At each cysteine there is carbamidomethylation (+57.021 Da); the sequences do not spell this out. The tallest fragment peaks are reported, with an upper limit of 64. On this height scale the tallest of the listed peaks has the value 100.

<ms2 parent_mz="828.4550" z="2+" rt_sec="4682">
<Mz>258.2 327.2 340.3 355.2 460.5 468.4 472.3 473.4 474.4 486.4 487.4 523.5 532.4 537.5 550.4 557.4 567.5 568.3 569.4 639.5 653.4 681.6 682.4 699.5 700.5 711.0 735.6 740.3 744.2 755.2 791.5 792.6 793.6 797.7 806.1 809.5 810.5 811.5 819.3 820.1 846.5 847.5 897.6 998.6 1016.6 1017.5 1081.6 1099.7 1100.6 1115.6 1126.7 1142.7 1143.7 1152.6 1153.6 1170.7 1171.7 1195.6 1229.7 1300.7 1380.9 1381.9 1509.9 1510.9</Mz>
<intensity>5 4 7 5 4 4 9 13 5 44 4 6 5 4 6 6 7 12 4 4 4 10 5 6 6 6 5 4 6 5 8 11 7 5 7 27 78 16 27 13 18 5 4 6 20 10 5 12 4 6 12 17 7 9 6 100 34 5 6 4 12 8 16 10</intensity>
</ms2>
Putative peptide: RLGPISADSTTAPLEK
Confidence in the match: 99%
Monoisotopic mass: 1654.8890 Da
Mass error: +3.9 ppm
Backbone bonds with an ion: 9 of 15
From protein: Tenascin-X (TNXB, P22105)
Location: 3431-3446
Organism: Homo sapiens
Precursor neutral mass: 1654.895 Da
Stretches of unproven order: R1-G3, P4-I5, S6-D8, P13-L14
Explained peaks:
- y2-H2O, 258.2
- b3, 327.2
- y4-H2O, 468.4
- y9-H2O²⁺, 472.3
- y4, 486.4
- y4 M+1, 487.4
- b5, 537.5
- y5, 557.4
- b8-H2O, 792.6
- b8, 810.5
- b8 M+1, 811.5
- prec-H2O²⁺, 819.3
- y8, 846.5
- y8 M+1, 847.5
- b9, 897.6
- b10, 998.6
- b11-H2O, 1081.6
- b11, 1099.7
- b11 M+1, 1100.6
- a12, 1142.7
- b12-H2O, 1152.6
- b12, 1170.7
- b12 M+1, 1171.7
- b14, 1380.9
- b14 M+1, 1381.9
- b15, 1509.9
- b15 M+1, 1510.9

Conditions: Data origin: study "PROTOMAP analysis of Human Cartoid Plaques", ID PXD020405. Sample origin: Homo sapiens. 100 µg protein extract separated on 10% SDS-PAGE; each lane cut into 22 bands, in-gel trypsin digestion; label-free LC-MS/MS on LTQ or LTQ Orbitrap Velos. Sample details: material: carotid atherosclerotic plaque tissue; clinical group: carotid atherosclerosis; method: SDS-PAGE in-gel tryptic digest, label-free LC-MS/MS; fraction: gel band 1. Enzyme used for proteolysis: trypsin. Spectra were acquired by CID fragmentation. The fragment scans are low resolution (about ±0.5 m/z).